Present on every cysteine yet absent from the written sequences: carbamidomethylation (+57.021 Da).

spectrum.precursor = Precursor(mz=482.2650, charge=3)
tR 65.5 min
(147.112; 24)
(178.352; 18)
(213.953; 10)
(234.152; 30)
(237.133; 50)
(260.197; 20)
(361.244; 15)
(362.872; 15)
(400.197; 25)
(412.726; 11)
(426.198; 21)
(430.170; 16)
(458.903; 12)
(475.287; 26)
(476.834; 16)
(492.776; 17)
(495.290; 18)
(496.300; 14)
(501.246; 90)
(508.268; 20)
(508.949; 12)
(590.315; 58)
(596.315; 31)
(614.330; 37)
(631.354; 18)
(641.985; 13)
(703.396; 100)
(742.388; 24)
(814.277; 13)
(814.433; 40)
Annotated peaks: 147.11 (y1) | 237.13 (b2) | 260.20 (y2) | 361.24 (y3) | 400.20 (b3) | 475.29 (y4) | 501.25 (b4) | 590.32 (y5) | 596.32 (b5-H2O) | 614.33 (b5) | 703.40 (y6) | 742.39 (b6) | 814.43 (y7-NH3)
Putative IDs:
1) VHYTLQLDNTIK, probability 99%
Calculated mass: 1443.7722 Da
Mass error: +0.7 ppm
Matched intensity: 66%
Peptide ends: one end was not made by the enzyme

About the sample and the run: The sample was prepared from Arabidopsis thaliana. The proteins underwent trypsin digestion.